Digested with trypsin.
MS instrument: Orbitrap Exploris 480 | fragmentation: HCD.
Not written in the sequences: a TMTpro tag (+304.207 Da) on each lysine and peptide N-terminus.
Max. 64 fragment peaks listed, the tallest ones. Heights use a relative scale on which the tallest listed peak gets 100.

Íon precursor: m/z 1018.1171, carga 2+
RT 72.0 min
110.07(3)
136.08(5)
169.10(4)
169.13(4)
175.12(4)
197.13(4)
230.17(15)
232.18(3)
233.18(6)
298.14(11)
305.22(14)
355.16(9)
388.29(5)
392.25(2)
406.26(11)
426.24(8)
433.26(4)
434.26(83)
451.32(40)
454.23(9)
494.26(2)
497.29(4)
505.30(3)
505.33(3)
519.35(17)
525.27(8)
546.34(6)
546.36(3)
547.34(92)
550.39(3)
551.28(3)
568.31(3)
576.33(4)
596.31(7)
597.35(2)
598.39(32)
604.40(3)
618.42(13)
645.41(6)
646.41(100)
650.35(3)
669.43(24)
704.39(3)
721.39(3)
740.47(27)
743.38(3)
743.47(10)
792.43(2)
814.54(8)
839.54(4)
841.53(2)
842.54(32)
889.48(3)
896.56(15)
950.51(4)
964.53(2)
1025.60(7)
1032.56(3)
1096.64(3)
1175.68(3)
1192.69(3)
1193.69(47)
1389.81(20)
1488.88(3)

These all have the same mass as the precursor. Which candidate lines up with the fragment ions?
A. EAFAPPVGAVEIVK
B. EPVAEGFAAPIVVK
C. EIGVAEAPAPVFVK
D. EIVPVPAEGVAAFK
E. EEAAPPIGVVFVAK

Which one? D, EIVPVPAEGVAAFK.

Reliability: very strong, 99%
Fragment matches:
m/z 451.32: y1
m/z 598.39: y2
m/z 669.43: y3
m/z 740.47: y4
m/z 839.54: y5
m/z 896.56: y6
m/z 1025.60: y7
m/z 1096.64: y8
m/z 1193.69: y9
m/z 597.35: y9++
m/z 1389.81: y11
m/z 1488.88: y12
m/z 434.26: b1
m/z 547.34: b2
m/z 646.41: b3
m/z 743.47: b4
m/z 842.54: b5
m/z 1175.68: y9-H2O
m/z 406.26: a1
m/z 519.35: a2
m/z 618.42: a3
m/z 814.54: a5
m/z 169.10: PA internal
m/z 169.13: VP-CO internal
m/z 197.13: VP internal
m/z 298.14: PAE internal
m/z 355.16: PAEG internal
m/z 454.23: PAEGV internal
m/z 494.26: PVPAE internal
m/z 525.27: PAEGVA internal
m/z 551.28: PVPAEG internal
m/z 305.22: cleaved tag